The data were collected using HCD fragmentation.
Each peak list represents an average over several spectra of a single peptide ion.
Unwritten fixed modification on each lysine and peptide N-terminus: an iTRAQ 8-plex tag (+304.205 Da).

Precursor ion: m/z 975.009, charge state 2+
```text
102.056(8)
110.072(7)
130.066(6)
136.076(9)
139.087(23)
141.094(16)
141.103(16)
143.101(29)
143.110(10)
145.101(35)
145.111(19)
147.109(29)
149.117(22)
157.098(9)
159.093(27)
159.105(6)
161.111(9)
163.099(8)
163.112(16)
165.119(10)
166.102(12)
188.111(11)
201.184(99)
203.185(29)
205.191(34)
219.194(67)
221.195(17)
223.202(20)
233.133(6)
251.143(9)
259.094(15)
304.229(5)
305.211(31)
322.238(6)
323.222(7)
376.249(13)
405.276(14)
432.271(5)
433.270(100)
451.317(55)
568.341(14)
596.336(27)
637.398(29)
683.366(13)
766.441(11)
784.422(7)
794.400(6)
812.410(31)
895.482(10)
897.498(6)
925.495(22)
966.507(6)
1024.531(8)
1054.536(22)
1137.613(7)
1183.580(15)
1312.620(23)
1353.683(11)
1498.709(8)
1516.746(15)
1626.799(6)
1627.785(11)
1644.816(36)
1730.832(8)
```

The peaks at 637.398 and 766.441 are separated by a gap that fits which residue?
A difference of 129.043 is observed; it matches glutamate (E), residue mass 129.043.

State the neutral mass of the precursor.
That works out to 1948.003 Da: (m/z − 1.00728) × 2.

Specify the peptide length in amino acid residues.
A total of 10 residues.

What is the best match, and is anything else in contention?
QYSELEEEWK
Est. probability: 99%

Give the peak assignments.
433.270 (b(1)), 451.317 (y(1)), 305.211 (intact tag), 812.410 (b(4)), 637.398 (y(2)), 159.093 (Imm-W), 596.336 (b(2)), 1312.620 (b(8)), 1054.536 (b(6)), 925.495 (b(5)), 1183.580 (b(7)), 1516.746 (y(9)), 568.341 (a(2)), 405.276 (a(1)), 683.366 (b(3)), 766.441 (y(3)), 1353.683 (y(8)), 895.482 (y(4)), 136.076 (Imm-Y), 1024.531 (y(5)), 1498.709 (b(9)), 102.056 (Imm-E), 784.422 (a(4)), 1137.613 (y(6)), 966.507 (p-NH3 2+), 794.400 (b(4)-H2O), 897.498 (a(5))

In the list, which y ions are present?
y1, y2, y3, y4, y5, y6, y8 and y9.

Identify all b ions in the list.
b1, b2, b3, b4, b5, b6, b7, b8 and b9.

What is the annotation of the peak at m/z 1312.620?
At m/z 1312.620 the ion is b(8), which denotes the first 8 residues (QYSELEEE), charge 1+.